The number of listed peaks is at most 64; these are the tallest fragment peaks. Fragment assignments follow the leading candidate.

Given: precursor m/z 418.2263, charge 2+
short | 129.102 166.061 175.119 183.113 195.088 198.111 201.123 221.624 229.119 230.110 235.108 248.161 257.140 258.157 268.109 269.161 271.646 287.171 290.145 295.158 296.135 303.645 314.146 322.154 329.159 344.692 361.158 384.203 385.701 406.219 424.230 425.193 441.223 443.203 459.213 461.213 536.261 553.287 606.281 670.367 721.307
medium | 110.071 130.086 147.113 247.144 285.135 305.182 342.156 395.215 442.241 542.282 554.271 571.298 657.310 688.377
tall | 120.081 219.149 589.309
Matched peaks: 147.113 -> y1 +K; 248.161 -> y2 +T; 305.182 -> y3 +G; 442.241 -> y4 +H; 221.624 -> y4(2+); 589.309 -> y5 +F; 295.158 -> y5(2+); 688.377 -> y6 +V; 344.692 -> y6(2+); 247.144 -> b2 +FV; 129.102 -> y1-H2O; 130.086 -> y1-NH3; 287.171 -> y3-H2O; 424.230 -> y4-H2O; 571.298 -> y5-H2O; 670.367 -> y6-H2O; 219.149 -> a2; 195.088 -> internal HG; 257.140 -> internal FH-CO; 285.135 -> internal FH; 296.135 -> internal HGT; 342.156 -> internal FHG; 384.203 -> internal VFH; 441.223 -> internal VFHG; 443.203 -> internal FHGT; 110.071 -> imm(H); 120.081 -> imm(F)
Sequence: FVFHGTK [firm]
PTMs: none; Calculated mass: 834.4388 Da; Precursor mass error: -0.9 ppm; Neutral mass: 834.438 Da; Residues whose order the peaks leave open: none

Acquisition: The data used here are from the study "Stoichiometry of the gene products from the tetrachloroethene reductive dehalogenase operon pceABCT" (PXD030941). Biological source: Dehalobacter restrictus. The digestion used trypsin. The fragmentation method was HCD, and the measurements were made on Orbitrap Exploris 480.